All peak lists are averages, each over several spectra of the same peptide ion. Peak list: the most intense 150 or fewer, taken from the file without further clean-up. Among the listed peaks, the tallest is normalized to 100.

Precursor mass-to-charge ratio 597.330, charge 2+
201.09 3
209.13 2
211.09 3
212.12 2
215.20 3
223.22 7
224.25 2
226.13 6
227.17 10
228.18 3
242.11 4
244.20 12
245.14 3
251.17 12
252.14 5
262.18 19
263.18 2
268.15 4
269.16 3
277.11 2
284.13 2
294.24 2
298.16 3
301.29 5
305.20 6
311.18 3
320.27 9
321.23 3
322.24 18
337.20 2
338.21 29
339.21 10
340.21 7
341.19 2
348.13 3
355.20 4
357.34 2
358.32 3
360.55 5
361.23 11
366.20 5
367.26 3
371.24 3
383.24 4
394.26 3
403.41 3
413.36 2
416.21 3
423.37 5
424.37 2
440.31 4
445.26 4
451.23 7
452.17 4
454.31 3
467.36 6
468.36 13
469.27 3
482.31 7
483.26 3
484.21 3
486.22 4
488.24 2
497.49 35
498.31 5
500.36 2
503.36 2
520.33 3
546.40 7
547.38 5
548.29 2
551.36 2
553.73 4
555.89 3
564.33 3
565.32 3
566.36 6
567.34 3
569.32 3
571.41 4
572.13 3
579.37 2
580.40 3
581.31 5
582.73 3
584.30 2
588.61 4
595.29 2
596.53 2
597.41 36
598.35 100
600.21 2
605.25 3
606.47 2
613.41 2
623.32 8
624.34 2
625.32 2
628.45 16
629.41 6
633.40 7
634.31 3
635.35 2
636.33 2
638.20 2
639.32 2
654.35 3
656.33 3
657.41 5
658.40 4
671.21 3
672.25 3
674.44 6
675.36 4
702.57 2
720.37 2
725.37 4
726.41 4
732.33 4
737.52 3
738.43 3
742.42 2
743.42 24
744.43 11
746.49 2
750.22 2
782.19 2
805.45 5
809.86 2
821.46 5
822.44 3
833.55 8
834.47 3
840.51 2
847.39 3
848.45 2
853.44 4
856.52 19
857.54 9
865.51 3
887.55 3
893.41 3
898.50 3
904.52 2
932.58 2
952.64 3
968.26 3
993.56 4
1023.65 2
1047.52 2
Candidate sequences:
1) SLHLN[Deamidated]GPIVDK (firm, 99%)
Elemental formula: C53H88N14O17
Calculated monoisotopic mass: 1192.6452 Da
Source protein: Thymidine phosphorylase (deoA, P07650)
Protein's organism: Escherichia coli
Explained peaks: 497.49 y9^2+; 338.21 b3; 743.42 y7; 856.52 y8; 262.18 y2; 628.45 y6; 244.20 y2-H2O; 361.23 y3; 744.43 y7 M+1; 320.27 b3-H2O; 857.54 y8 M+1; 623.32 b6; 833.55 b8; 451.23 b4; 566.36 b5; 629.41 y6 M+1; 993.56 y9; 588.61 prec-H2O^2+; 571.41 y5; 725.37 y7-H2O; 201.09 b2; 834.47 b8 M+1; 1047.52 b10; 624.34 b6 M+1; 932.58 b9; 720.37 b7

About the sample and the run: Species of origin: Escherichia coli. Which fragmentation method? HCD. Fragment masses are of low resolution, good to about 0.5 m/z.